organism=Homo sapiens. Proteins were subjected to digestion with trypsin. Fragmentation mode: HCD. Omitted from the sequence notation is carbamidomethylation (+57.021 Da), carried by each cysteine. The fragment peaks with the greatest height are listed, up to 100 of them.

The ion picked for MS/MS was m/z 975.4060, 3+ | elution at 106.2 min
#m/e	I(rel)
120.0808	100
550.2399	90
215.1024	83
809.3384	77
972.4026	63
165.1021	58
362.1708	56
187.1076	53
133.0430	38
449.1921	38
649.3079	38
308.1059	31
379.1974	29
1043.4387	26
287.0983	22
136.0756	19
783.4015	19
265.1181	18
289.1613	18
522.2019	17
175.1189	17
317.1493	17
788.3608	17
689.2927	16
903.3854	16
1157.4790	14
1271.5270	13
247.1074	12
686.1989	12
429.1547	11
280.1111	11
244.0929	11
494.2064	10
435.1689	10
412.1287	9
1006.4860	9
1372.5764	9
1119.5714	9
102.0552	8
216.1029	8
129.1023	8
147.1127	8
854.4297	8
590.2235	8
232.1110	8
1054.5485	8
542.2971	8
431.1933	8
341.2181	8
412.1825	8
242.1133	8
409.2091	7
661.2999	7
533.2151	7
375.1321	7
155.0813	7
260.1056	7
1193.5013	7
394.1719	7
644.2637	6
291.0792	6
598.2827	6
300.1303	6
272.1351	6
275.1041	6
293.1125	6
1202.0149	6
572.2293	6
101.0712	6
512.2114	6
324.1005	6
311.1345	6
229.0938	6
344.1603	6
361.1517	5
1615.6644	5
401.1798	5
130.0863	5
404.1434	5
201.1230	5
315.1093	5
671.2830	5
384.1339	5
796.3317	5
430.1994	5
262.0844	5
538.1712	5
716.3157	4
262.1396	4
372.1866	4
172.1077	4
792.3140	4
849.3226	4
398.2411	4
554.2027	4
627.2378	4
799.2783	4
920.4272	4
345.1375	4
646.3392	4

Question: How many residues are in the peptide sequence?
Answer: It contains 25 residues.

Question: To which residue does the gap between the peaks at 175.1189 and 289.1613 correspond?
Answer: A residue mass of 114.0429, that of asparagine (N), matches the observed gap of 114.0424.

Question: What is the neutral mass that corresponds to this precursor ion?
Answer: From (m/z − 1.00728) × 3 we get 2923.196 Da.

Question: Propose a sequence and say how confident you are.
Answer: DVFCPGSSTCVVDQTNNAYCVTCNR (prob. 0.99)

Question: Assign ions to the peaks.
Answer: 101.0712 (Q immonium); 120.0808 (F immonium); 133.0430 (C(cam) immonium); 136.0756 (Y immonium); 155.0813 (internal PG); 175.1189 (y1); 187.1076 (a2); 201.1230 (internal VT); 215.1024 (b2); 229.0938 (internal NN); 232.1110 (internal CV-CO); 242.1133 (internal PGS); 244.0929 (internal DQ); 260.1056 (internal CV); 262.0844 (internal TC); 272.1351 (y2-NH3); 280.1111 (internal FC-CO); 289.1613 (y2); 300.1303 (internal NNA); 308.1059 (internal FC); 315.1093 (internal CPG); 324.1005 (internal YC); 344.1603 (b3-H2O); 345.1375 (internal DQT); 361.1517 (internal TCV); 362.1708 (b3); 401.1798 (internal TNNA); 449.1921 (y3); 494.2064 (a4); 522.2019 (b4); 533.2151 (y4-NH3); 550.2399 (y4); 590.2235 (internal PGSSTC); 649.3079 (y5); 792.3140 (y6-NH3); 809.3384 (y6); 972.4026 (y7); 1043.4387 (y8); 1157.4790 (y9); 1193.5013 (y21-NH3^2); 1202.0149 (y21^2); 1271.5270 (y10); 1372.5764 (y11); 1615.6644 (y13)

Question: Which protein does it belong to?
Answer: Follistatin (FST, P19883), residues 170 to 194.

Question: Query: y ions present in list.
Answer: y1, y2, y3, y4, y5, y6, y7, y8, y9, y10, y11, y13 and y21.

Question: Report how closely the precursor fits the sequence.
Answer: The calculated value is m/z 975.4071, and the resulting error is -1.1 ppm.

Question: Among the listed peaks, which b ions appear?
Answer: b2, b3 and b4.